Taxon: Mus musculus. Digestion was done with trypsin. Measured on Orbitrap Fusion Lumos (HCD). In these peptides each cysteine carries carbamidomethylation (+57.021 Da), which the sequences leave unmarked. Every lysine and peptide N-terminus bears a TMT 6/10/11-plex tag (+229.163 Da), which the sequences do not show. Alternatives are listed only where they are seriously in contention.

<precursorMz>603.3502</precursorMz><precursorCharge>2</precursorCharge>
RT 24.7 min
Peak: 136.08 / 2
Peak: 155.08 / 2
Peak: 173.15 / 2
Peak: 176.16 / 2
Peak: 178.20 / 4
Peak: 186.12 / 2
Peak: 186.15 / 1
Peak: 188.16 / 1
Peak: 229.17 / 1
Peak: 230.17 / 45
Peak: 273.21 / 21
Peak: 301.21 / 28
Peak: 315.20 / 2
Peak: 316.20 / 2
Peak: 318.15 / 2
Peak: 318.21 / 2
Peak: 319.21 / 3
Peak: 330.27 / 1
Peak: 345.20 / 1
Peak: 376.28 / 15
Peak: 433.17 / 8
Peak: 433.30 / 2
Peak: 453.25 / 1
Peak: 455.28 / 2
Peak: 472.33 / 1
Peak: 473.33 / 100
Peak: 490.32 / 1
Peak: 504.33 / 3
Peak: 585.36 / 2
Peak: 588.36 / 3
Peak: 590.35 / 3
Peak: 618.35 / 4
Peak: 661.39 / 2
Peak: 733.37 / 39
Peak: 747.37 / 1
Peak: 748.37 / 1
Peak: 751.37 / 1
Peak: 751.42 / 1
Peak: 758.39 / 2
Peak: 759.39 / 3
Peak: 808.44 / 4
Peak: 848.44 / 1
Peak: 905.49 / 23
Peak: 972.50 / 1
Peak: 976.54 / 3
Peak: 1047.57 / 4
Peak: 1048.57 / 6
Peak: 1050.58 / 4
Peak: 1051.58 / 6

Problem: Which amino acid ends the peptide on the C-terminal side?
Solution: Lysine, K.

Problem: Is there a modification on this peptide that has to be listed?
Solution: None to report.

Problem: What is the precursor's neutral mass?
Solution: 1204.686 Da, found by subtracting 1.00728 from the m/z and multiplying the difference by 2.

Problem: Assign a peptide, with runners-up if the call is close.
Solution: {"APGYDPK": "99%"}

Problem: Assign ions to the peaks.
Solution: 473.33 y2; 230.17 tag ion; 733.37 b5; 301.21 b1; 905.49 y6; 273.21 a1; 376.28 y1; 433.17 internal-PGYD; 618.35 b4; 808.44 y5; 588.36 y3; 590.35 a4; 155.08 internal-PG; 455.28 b3; 318.15 internal-PGY; 136.08 imm Y; 453.25 y6(2+); 751.42 y4

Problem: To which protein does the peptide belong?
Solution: Carboxypeptidase N catalytic chain (Cpn1, Q9JJN5), residues 391 to 397.

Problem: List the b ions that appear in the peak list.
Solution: b1, b3, b4 and b5.